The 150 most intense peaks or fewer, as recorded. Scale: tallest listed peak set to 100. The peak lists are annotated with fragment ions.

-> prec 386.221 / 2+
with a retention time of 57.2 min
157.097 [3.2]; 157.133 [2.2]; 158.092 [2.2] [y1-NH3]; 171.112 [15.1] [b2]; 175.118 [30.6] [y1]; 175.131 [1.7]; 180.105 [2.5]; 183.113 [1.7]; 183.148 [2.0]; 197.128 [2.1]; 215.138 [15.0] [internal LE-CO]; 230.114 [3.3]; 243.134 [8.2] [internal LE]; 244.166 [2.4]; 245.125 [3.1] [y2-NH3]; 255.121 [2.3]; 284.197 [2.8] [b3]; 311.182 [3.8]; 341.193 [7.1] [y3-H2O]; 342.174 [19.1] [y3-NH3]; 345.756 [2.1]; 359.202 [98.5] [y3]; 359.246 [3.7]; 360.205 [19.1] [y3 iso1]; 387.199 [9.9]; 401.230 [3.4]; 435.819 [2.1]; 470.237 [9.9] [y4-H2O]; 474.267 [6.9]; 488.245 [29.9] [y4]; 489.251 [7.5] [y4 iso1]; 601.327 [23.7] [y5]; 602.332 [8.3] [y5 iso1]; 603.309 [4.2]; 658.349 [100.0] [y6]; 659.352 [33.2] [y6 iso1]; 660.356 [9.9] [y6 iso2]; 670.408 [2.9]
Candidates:
1. LGLEPSR	0.98
Share of listed intensity explained: 88%; Backbone bonds with an ion: 5 of 6; Neutral mass: 770.427 Da

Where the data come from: Experimental condition: organism: Trichodesmium; material: colonies of mixed morphology; setting: open ocean surface, subtropical Atlantic; extract: SDS protein extract, tryptic digest. Enzymatic digestion was performed using trypsin. The instrument was Q Exactive HF.